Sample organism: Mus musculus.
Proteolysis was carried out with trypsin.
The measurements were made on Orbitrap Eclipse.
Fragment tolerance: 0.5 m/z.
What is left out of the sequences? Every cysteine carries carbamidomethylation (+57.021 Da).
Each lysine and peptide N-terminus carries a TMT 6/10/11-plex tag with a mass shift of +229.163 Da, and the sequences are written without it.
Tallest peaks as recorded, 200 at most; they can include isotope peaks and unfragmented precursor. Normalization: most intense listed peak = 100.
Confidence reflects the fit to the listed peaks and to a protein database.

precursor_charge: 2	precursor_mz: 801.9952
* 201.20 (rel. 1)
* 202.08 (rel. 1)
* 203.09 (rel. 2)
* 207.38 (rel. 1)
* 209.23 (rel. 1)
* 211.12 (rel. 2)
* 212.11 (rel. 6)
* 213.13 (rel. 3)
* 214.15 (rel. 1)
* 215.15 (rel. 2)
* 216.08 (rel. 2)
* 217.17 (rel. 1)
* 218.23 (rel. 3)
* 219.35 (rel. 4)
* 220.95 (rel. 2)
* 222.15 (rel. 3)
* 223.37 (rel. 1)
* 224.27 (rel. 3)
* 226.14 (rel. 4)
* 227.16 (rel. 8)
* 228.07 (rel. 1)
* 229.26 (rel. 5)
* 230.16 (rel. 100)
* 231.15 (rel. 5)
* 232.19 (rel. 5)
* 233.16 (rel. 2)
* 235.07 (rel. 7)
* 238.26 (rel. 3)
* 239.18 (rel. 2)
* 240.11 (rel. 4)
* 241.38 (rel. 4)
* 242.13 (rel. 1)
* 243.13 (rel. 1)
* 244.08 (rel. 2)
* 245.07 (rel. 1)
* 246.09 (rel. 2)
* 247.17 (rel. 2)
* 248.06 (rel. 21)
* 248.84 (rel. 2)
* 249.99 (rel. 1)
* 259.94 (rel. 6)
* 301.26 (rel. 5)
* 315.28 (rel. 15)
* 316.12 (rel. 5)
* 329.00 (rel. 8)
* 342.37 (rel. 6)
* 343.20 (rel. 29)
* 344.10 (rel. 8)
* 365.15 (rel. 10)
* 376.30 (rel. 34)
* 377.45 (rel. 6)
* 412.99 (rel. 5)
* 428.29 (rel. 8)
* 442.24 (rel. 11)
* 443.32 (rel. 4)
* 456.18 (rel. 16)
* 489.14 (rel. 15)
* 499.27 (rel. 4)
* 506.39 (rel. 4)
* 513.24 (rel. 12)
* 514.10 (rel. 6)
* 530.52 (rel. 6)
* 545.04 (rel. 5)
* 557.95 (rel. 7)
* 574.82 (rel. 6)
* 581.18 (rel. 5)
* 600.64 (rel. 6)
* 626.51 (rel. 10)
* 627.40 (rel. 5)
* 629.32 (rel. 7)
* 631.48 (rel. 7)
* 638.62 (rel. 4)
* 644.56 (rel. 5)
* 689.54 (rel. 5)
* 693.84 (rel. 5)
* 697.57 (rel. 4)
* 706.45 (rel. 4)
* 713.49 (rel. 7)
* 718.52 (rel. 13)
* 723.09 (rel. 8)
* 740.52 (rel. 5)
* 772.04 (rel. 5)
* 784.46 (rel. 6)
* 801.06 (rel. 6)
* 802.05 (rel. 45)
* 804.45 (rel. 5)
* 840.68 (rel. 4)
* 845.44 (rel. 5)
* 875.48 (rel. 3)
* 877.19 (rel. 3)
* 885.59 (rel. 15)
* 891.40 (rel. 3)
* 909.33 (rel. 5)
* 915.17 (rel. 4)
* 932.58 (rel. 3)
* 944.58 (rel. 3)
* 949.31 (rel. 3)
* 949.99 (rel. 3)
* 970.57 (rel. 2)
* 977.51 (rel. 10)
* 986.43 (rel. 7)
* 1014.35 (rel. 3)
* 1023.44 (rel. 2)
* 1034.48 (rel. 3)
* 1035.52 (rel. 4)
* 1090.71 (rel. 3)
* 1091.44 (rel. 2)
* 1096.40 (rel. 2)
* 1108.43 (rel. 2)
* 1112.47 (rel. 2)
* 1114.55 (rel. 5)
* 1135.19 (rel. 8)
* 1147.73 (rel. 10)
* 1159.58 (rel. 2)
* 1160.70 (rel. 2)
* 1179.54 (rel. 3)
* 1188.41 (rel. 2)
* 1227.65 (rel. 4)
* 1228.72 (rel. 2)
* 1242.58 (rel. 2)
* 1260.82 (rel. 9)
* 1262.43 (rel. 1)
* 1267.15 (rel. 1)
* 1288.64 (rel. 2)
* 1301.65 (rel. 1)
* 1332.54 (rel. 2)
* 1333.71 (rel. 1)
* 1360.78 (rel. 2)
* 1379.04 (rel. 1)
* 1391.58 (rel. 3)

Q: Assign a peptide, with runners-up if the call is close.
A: IIGLSGDTQLK
Confidence: 99%

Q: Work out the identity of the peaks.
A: 376.30 y1, 343.20 b1, 456.18 b2, 489.14 y2 or y7^2+, 315.28 a1, 885.59 b7, 718.52 y4, 513.24 b3, 977.51 y7, 626.51 b4, 1147.73 y9, 1260.82 y10, 428.29 a2, 713.49 b5, 377.45 y1 M+1, 514.10 b3 M+1, 1114.55 b9, 627.40 b4 M+1, 1227.65 b10, 1090.71 y8, 1228.72 b10 M+1

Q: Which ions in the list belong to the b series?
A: b1, b2, b3, b4, b5, b7, b9 and b10.

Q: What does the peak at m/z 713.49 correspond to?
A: The annotation at m/z 713.49 is b5, which stands for the first 5 residues (IIGLS), charge 1+.

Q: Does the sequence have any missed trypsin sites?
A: No, none.

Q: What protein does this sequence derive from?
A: Interferon-induced helicase C domain-containing protein 1 (Ifih1, Q8R5F7), residues 388 to 398.